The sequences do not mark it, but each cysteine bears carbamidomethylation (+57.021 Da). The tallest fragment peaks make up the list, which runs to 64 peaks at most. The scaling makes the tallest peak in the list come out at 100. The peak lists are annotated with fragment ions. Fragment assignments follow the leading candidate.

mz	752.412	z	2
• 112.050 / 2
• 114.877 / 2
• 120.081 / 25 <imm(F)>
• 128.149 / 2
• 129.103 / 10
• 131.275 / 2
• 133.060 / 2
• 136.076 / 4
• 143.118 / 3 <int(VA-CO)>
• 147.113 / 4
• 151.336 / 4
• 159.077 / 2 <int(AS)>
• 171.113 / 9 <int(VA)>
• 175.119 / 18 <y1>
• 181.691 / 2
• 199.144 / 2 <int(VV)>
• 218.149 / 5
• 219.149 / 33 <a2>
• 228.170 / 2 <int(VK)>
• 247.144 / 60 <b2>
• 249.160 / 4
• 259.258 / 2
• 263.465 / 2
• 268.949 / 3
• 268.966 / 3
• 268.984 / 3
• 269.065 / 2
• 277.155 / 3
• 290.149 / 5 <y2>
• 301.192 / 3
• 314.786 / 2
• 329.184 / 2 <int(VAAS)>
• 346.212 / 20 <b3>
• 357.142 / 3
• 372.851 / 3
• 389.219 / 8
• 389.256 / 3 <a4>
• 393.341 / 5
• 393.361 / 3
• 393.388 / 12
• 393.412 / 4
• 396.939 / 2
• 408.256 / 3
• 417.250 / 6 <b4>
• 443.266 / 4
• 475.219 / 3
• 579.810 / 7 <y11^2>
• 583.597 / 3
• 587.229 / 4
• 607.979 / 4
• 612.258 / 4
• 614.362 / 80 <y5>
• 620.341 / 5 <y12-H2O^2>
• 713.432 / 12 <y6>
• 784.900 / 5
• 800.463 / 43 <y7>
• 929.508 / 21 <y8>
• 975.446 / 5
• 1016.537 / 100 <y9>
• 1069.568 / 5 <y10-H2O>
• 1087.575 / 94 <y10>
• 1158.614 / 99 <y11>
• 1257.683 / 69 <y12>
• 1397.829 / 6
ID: FVVAASESVPVKDR (99%)
Calculated mass: 1502.8093 Da
Intensity explained: 83%
Protein match: Manganese transporter (troA, A0A0B7GTA8)
Position in protein: 109-122
Measured neutral mass: 1502.809 Da
Order not shown by the fragments: F1-V2, P10-K12

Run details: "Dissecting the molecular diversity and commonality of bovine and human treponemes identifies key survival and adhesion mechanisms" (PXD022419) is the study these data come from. The sample: organism: Treponema phagedenis; material: cell pellet. Protein digestion was performed with trypsin. Instrument: Q Exactive.